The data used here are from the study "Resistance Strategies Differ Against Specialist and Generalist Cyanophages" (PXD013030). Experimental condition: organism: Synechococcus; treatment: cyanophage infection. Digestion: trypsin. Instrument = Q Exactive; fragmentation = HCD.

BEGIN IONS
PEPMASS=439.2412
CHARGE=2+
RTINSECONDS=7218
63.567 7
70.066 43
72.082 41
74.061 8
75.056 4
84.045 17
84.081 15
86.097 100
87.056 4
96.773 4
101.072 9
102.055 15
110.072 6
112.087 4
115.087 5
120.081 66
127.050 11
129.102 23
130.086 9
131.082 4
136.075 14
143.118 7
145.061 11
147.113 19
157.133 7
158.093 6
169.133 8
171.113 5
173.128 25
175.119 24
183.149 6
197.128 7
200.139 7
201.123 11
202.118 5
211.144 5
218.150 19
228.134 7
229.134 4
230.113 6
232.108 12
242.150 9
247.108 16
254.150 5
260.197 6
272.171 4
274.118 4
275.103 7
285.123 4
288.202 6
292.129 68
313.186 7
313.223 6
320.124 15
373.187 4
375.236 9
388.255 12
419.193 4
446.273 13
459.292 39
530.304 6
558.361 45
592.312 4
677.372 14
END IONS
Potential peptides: {"[Carbamidomethyl]-DFVAGLAK": "low", "D[Carbamidomethyl]FVAGLAK": "very low"}
Same sequence; the site is what is uncertain.
Marked peaks for the first candidate: 72.082 (immonium V), 84.081 (immonium K-NH3), 86.097 (immonium L/I), 120.081 (immonium F), 129.102 (y1-H2O+), 130.086 (y1-NH3+), 143.118 (internal-VA-CO), 145.061 (a1+), 147.113 (y1+), 171.113 (internal-VA), 200.139 (y2-H2O+), 201.123 (y2-NH3+), 218.150 (y2+), 228.134 (internal-VAG), 242.150 (internal-AGL), 292.129 (a2+), 313.186 (internal-AGLA), 313.223 (y3-H2O+), 320.124 (b2+), 388.255 (y4+), 419.193 (b3+), 459.292 (y5+), 558.361 (y6+)